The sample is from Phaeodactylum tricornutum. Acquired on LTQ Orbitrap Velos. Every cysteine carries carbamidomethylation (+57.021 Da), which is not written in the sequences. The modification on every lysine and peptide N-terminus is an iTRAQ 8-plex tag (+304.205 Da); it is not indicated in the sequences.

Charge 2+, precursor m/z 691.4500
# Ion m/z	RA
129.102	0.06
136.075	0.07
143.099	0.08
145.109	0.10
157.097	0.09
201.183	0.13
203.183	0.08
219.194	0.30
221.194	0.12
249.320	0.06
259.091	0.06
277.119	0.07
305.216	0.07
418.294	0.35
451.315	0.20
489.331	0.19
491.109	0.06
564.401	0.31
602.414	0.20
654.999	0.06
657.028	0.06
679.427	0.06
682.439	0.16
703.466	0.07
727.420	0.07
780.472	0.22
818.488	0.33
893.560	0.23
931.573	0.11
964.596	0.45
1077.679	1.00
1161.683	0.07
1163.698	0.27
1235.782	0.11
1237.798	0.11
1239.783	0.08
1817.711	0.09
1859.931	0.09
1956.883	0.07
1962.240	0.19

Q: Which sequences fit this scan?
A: LALTDLK
Confidence: 99%

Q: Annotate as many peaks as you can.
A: 305.22 -> intact tag, 418.29 -> b(1), 451.32 -> y(1), 489.33 -> b(2), 564.40 -> y(2), 602.41 -> b(3), 679.43 -> y(3), 682.44 -> prec-H2O^2+, 703.47 -> b(4), 780.47 -> y(4), 818.49 -> b(5), 893.56 -> y(5), 931.57 -> b(6), 964.60 -> y(6)